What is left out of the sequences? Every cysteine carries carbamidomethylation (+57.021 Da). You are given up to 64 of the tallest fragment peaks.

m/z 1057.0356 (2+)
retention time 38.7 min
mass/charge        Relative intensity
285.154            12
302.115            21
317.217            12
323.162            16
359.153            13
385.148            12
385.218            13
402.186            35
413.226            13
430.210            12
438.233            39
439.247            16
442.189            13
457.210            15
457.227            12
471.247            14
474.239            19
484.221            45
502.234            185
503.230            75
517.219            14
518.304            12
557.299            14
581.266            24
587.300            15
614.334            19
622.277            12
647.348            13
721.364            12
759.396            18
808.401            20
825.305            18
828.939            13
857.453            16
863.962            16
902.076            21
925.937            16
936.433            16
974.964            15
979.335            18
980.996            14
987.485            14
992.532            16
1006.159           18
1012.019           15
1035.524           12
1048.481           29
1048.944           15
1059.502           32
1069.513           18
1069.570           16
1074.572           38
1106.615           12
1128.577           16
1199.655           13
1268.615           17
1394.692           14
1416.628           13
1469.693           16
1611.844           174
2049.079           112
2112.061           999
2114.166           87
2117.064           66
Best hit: GPM[+15.9949]VTPPAFAAPDAASVEAVAK (prob. 60%)
Measured neutral mass: 2112.057 Da
Assignments:
ion	m/z
b(3)+	302.115
y(3)+	317.217
b(5)-CH4SO+	438.233
a(5)+	474.239
b(5)-H2O+	484.221
b(5)+	502.234
b(6)-H2O+	581.266
y(12)+	1128.577
b(13)+	1268.615
y(17)+	1611.844

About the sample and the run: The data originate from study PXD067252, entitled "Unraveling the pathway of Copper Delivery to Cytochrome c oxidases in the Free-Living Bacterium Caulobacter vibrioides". The sample material stems from Caulobacter vibrioides NA1000. Sample conditions: strain: NA1000; material: whole cells. Digestion was done with trypsin. Instrument of acquisition: timsTOF Pro.